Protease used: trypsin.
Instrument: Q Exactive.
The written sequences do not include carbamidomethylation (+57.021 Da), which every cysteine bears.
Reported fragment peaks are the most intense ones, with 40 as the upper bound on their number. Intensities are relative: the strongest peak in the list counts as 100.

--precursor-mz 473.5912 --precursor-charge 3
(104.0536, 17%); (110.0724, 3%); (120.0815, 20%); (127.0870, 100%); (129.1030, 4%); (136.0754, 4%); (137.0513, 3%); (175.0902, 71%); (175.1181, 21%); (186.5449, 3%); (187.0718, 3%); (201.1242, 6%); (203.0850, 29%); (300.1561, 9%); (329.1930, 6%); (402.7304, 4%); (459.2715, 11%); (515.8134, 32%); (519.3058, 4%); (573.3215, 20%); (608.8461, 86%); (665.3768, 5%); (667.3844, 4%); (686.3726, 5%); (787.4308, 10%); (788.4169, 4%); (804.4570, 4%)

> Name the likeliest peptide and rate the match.
AMADILTAFRPGR
Confidence: confident, 99%
Alternative assignments: none close

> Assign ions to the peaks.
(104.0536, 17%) immonium M; (110.0724, 3%) unknown; (120.0815, 20%) immonium F; (127.0870, 100%) unknown; (129.1030, 4%) unknown; (136.0754, 4%) unknown; (137.0513, 3%) unknown; (175.0902, 71%) a2; (175.1181, 21%) y1; (186.5449, 3%) unknown; (187.0718, 3%) internal AD; (201.1242, 6%) unknown; (203.0850, 29%) b2; (300.1561, 9%) internal ADI; (329.1930, 6%) y3; (402.7304, 4%) y7++; (459.2715, 11%) y8++; (515.8134, 32%) y9++; (519.3058, 4%) unknown; (573.3215, 20%) y10++; (608.8461, 86%) y11++; (665.3768, 5%) unknown; (667.3844, 4%) unknown; (686.3726, 5%) y6-NH3; (787.4308, 10%) y7-NH3; (788.4169, 4%) unknown; (804.4570, 4%) y7

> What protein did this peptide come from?
YcjX family protein (Pden_0639, A1AZQ7), residues 286 to 298.

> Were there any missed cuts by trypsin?
The peptide contains none.